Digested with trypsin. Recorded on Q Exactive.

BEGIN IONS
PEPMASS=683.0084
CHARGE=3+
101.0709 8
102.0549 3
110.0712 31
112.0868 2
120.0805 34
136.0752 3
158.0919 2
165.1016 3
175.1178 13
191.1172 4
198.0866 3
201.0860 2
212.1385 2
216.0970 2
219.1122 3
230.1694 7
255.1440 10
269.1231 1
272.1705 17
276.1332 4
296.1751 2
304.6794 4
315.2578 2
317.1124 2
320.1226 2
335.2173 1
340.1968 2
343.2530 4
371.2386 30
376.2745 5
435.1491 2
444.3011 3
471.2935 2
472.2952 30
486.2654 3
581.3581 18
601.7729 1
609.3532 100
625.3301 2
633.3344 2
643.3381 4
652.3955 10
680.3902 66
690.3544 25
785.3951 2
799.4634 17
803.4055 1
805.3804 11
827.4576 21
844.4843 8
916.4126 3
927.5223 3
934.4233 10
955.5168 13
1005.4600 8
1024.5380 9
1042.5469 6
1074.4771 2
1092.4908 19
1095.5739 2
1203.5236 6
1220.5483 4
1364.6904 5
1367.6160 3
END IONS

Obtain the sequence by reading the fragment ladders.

Precursor at m/z 683.0084 and 3+, hence neutral mass 2046.003 Da.

y ions, from the C-terminus, starting at water plus a proton (19.018):
y1 175.1178: +156.1000 = R
y2 272.1705: +97.0527 = P
y3 371.2386: +99.0681 = V
y4 486.2654: +115.0268 = D
y5 633.3344: +147.0690 = F
y6 690.3544: +57.0200 = G
y7 805.3804: +115.0260 = D
y8 934.4233: +129.0429 = E
y9 1005.4600: +71.0367 = A
y10 1092.4908: +87.0308 = S
y11 1220.5483: +128.0575 = Q
y12 1367.6160: +147.0677 = F
From: last y ion; to: whole peptide (MH+); difference: 679.39 = an unread stretch

b ladder from the N-terminus, baseline proton = 1.007:
b1 343.2530: +342.2457 = L/I with the terminal +229.16
b2 472.2952: +129.0422 = E
b3 609.3532: +137.0580 = H
b4 680.3902: +71.0370 = A
b5 827.4576: +147.0674 = F
b6 955.5168: +128.0592 = Q
b7 1042.5469: +87.0301 = S

So the match is (tmt)-LEHAFQSAEDGFDVPR, and its mass works out to 2046.001 Da. The masses do not tell L from I, so that choice is not read from the ladders.

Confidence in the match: confident
Annotated peaks: {"y1": 175.1178, "y2": 272.1705, "y3": 371.2386, "y4": 486.2654, "y5": 633.3344, "y6": 690.3544, "y7": 805.3804, "y8": 934.4233, "y9": 1005.4600, "y10": 1092.4908, "y11": 1220.5483, "y12": 1367.6160, "b1": 343.2530, "b2": 472.2952, "b3": 609.3532, "b4": 680.3902, "b5": 827.4576, "b6": 955.5168, "b7": 1042.5469, "y1-17": 158.0919, "y2-17": 255.1440, "y8-18": 916.4126, "y10-18": 1074.4771, "y11-17": 1203.5236, "y11-18^2": 601.7729, "b3-18^2": 296.1751, "b7-18": 1024.5380, "b8-18": 1095.5739, "a1": 315.2578, "a2": 444.3011, "a3": 581.3581, "a4": 652.3955, "a5": 799.4634, "a6": 927.5223, "internal AF-28": 191.1172, "internal QS-18": 198.0866, "internal AE": 201.0860, "internal QS": 216.0970, "internal AF": 219.1122, "internal FQ": 276.1332, "internal DGF": 320.1226, "internal DGFD": 435.1491, "Q immonium": 101.0709, "E immonium": 102.0549, "H immonium": 110.0712, "R-17 immonium": 112.0868, "F immonium": 120.0805, "cleaved tag": 230.1694}